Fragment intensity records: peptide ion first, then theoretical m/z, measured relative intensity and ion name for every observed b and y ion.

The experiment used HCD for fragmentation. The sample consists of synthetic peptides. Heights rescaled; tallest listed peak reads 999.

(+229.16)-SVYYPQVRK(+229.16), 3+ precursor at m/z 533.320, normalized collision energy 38
  [266.69, 40] "y_2++"
  [316.23, 60] "y_3++"
  [317.20, 280] "b_1"
  [376.28, 490] "y_1"
  [416.27, 500] "b_2"
  [428.78, 200] "y_5++"
  [510.31, 160] "y_6++"
  [532.38, 30] "y_2"
  [579.33, 999] "b_3"
  [591.85, 260] "y_7++"
  [611.84, 100] "b_8++"
  [631.45, 20] "y_3"
  [641.38, 260] "y_8++"
  [742.40, 579] "b_4"
  [759.50, 20] "y_4"
  [856.56, 170] "y_5"
  [967.51, 60] "b_6"
  [1019.62, 50] "y_6"
  [1066.58, 10] "b_7"
  [1182.68, 40] "y_7"

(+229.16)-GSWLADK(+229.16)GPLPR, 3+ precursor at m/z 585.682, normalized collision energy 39
  [175.12, 160] "y_1"
  [272.17, 150] "y_2"
  [287.19, 60] "b_1"
  [374.22, 120] "b_2"
  [448.80, 999] "y_6++"
  [482.31, 60] "y_4"
  [506.31, 60] "y_7++"
  [539.33, 120] "y_5"
  [541.83, 60] "y_8++"
  [560.30, 260] "b_3"
  [598.37, 60] "y_9++"
  [608.86, 140] "b_7++"
  [637.37, 440] "b_8++"
  [673.39, 150] "b_4"
  [685.90, 110] "b_9++"
  [691.41, 50] "y_10++"
  [734.93, 60] "y_11++"
  [742.44, 270] "b_10++"
  [744.42, 50] "b_5"
  [790.96, 120] "b_11++"
  [859.45, 340] "b_6"
  [896.59, 50] "y_6"
  [1011.61, 20] "y_7"
  [1082.65, 30] "y_8"
  [1195.74, 10] "y_9"

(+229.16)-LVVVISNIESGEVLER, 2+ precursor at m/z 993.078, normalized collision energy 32
  [175.12, 330] "y_1"
  [304.16, 40] "y_2"
  [343.25, 889] "b_1"
  [417.25, 60] "y_3"
  [442.32, 999] "b_2"
  [516.31, 200] "y_4"
  [541.39, 989] "b_3"
  [640.46, 909] "b_4"
  [645.36, 10] "y_5"
  [702.38, 60] "y_6"
  [753.54, 539] "b_5"
  [772.42, 30] "y_14++"
  [789.41, 310] "y_7"
  [840.58, 170] "b_6"
  [918.45, 180] "y_8"
  [954.62, 130] "b_7"
  [1031.54, 120] "y_9"
  [1067.70, 150] "b_8"
  [1145.58, 200] "y_10"
  [1196.75, 150] "b_9"
  [1232.61, 669] "y_11"
  [1283.78, 40] "b_10"
  [1340.80, 10] "b_11"
  [1345.70, 619] "y_12"
  [1444.76, 589] "y_13"
  [1469.84, 90] "b_12"
  [1543.83, 539] "y_14"
  [1568.91, 50] "b_13"
  [1642.90, 450] "y_15"
  [1681.99, 20] "b_14"
  [1811.04, 50] "b_15"

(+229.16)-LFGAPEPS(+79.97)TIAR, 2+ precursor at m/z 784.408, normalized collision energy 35
  [175.12, 470] "y_1"
  [246.16, 100] "y_2"
  [343.25, 999] "b_1"
  [359.24, 60] "y_3"
  [460.29, 160] "y_4"
  [490.32, 400] "b_2"
  [618.38, 909] "b_4"
  [715.43, 50] "b_5"
  [844.48, 829] "b_6"

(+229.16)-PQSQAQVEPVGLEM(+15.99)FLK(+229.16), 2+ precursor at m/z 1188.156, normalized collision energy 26
  [376.28, 500] "y_1"
  [670.37, 250] "b_4"
  [741.41, 250] "b_5"
  [869.47, 250] "b_6"
  [968.54, 500] "b_7"
  [1097.58, 999] "b_8"
  [1278.73, 500] "y_9"

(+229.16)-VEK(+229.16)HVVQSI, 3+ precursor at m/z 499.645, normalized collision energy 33
  [110.07, 40] "immonium H"
  [132.10, 100] "y_1"
  [219.13, 160] "y_2"
  [329.24, 20] "b_1"
  [347.19, 50] "y_3"
  [408.27, 140] "b_3++"
  [446.26, 10] "y_4"
  [458.28, 20] "b_2"
  [476.80, 999] "b_4++"
  [526.34, 629] "b_5++"
  [575.87, 480] "b_6++"
  [639.90, 130] "b_7++"
  [683.42, 10] "b_8++"